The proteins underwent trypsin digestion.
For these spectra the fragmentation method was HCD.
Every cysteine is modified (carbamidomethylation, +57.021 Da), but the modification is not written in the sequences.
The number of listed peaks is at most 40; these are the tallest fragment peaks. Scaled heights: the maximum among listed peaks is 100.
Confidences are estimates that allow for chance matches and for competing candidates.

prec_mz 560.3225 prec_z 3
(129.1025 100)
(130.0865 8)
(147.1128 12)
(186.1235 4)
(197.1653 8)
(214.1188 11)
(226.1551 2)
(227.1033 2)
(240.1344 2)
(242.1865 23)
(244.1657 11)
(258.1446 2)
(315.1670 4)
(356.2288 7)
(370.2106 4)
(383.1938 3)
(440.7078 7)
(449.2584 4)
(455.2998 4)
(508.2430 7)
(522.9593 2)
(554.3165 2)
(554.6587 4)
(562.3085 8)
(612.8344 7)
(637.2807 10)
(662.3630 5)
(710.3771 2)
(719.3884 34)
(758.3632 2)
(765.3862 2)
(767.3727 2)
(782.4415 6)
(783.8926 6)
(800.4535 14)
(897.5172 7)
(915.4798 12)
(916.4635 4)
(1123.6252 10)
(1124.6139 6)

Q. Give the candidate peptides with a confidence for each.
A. IKNVTPEPTRTPTPK
ID confidence: 0.99

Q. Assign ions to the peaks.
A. 129.10 -> y1-H2O | 130.09 -> y1-NH3 | 147.11 -> y1 | 186.12 -> internal NV-CO | 214.12 -> internal NV | 226.16 -> y2-H2O | 227.10 -> internal PE | 242.19 -> b2 | 244.17 -> y2 | 315.17 -> internal NVT | 356.23 -> b3 | 449.26 -> y8 2+ | 455.30 -> b4 | 554.32 -> prec-H2O 3+ | 562.31 -> y10 2+ | 612.83 -> y11 2+ | 662.36 -> y12 2+ | 710.38 -> y13-H2O 2+ | 719.39 -> y13 2+ | 782.44 -> b7 | 800.45 -> y7 | 897.52 -> y8

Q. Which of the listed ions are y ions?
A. y1, y2, y7, y8, y10, y11, y12 and y13.